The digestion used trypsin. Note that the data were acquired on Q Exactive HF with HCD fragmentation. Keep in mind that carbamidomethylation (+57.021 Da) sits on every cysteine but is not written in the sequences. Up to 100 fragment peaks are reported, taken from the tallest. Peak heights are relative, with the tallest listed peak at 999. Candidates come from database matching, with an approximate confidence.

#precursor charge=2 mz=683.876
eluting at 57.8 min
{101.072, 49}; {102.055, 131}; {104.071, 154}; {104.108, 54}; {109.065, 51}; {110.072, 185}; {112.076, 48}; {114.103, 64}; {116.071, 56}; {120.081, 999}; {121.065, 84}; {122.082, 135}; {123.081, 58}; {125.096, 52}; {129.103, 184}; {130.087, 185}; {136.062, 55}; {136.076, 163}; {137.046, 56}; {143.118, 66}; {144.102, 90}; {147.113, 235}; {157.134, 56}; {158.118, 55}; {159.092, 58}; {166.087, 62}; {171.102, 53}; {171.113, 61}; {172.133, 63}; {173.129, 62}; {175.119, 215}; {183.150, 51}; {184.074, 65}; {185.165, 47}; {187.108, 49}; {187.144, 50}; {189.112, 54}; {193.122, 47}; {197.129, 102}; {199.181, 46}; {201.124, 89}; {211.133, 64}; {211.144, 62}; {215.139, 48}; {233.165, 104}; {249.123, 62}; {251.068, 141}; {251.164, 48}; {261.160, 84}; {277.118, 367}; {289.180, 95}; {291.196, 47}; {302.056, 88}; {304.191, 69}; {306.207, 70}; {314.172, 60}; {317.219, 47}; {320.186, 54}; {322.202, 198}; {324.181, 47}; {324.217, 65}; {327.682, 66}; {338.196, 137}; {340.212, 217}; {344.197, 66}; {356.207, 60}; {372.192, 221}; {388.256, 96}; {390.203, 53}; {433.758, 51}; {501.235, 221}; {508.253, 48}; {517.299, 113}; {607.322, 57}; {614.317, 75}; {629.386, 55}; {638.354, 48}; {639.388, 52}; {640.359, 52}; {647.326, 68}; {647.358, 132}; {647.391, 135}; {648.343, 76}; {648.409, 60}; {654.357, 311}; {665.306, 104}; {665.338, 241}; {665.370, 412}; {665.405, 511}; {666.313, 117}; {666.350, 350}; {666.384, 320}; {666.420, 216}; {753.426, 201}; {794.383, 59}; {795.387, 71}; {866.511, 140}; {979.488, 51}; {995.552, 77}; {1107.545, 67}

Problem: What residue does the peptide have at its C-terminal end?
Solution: It is lysine (K).

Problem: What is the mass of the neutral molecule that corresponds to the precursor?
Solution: 1365.737 Da, where the mass equals 2 times (m/z − 1.00728).

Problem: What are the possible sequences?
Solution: (pyro)-QLFELVHEAGLK, probability 0.99

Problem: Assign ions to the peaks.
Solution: {"120.08": "immonium F", "654.36": "y6", "147.11": "y1", "501.24": "b4", "372.19": "b3", "753.43": "y7", "130.09": "y1-NH3", "110.07": "immonium H", "129.10": "y1-H2O", "866.51": "y8", "102.06": "immonium E", "517.30": "y5", "197.13": "a2", "388.26": "y4", "995.55": "y9", "614.32": "b5", "1107.55": "b10", "344.20": "a3", "327.68": "y6²⁺", "390.20": "LFE internal", "979.49": "b8", "433.76": "y8²⁺", "101.07": "immonium Q", "317.22": "y3"}

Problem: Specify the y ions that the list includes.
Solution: y1, y3, y4, y5, y6, y7, y8 and y9.

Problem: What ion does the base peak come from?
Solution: m/z 120.081 = immonium F; the immonium ion of phenylalanine.